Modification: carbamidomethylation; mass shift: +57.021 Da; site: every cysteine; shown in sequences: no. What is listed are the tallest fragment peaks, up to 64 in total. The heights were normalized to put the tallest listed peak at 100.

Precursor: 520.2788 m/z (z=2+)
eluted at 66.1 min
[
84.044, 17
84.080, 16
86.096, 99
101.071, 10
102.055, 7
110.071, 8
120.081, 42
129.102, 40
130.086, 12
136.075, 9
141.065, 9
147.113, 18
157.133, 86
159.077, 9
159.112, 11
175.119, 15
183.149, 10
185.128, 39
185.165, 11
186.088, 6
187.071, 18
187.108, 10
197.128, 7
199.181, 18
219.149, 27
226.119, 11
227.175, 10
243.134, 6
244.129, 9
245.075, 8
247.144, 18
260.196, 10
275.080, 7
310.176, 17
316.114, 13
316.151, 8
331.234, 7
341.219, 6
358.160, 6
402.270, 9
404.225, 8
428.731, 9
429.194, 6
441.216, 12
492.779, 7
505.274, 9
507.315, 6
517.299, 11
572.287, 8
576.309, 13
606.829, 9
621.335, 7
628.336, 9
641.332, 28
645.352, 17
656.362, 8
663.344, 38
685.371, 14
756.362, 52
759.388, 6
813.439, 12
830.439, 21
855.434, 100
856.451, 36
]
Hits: {"ALVDSLMYK": 0.99}
Modifications: none
Monoisotopic mass: 1038.5420 Da
Matched intensity: 47%
Backbone bonds with an ion: 6 of 8
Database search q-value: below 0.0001
Source protein: dolichyl-diphosphooligosaccharide--protein glycotransferase (TGME49_231430, A0A125YMR6)
Location: 684-692
Observed mass: 1038.543 Da
Order taken from the database: A1-L2, S5-L6
Assigned peaks:
y1 147.113
y2 310.176
y3 441.216
y5 641.332
y6 756.362
y7 855.434
b2 185.128
y1-H2O 129.102
y1-NH3 130.086
a2 157.133
int(DSL) 316.151
imm. K-NH3 84.080
imm. L/I 86.096
imm. Y 136.075
Probably mixed in: ADELLSVGQQDAALK, 3+, precursor 519.94. Ions: b2 187.071, y2 260.196, b3 316.114, y3 331.234, y4 402.270, b4 429.194, y5 517.299, y6 645.352, y8 830.439

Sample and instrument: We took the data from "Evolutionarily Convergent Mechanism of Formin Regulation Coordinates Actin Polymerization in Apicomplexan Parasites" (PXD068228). The biological source of the sample is Toxoplasma gondii ME49. Conditions of this sample: strain: ME49; extract: in-gel tryptic digest. Digestion of the proteins employed trypsin. Acquisition instrument: Orbitrap Eclipse.